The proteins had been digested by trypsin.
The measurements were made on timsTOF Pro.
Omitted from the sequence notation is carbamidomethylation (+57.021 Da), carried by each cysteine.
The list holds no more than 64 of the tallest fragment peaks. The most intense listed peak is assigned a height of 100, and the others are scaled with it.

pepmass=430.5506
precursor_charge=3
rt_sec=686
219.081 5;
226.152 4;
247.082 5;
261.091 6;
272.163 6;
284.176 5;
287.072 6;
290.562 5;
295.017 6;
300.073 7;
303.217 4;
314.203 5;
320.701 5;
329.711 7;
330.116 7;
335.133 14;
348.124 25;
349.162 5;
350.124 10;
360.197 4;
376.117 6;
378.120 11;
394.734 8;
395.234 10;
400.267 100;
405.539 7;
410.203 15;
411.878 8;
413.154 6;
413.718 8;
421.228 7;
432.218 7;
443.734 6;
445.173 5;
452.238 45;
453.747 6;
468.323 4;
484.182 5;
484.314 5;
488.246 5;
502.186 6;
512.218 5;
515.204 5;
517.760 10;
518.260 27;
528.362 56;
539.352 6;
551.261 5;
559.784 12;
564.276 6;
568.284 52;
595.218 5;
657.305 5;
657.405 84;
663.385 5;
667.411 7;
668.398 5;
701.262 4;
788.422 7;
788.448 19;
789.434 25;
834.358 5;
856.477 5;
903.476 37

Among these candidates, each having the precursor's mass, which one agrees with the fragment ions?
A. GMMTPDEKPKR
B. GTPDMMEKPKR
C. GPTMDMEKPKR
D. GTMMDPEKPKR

C. Matched b and y ions by option: 4 for A, 6 for B, 9 for C and 4 for D.

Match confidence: 99%
Peaks accounted for:
303.217 → y2
400.267 → y3
528.362 → y4
657.405 → y5
788.448 → y6
903.476 → y7
452.238 → y7++
517.760 → y8++
568.284 → y9++
484.182 → b5-H2O
261.091 → internal-ME
348.124 → internal-TMD
376.117 → internal-DME
445.173 → internal-PTMD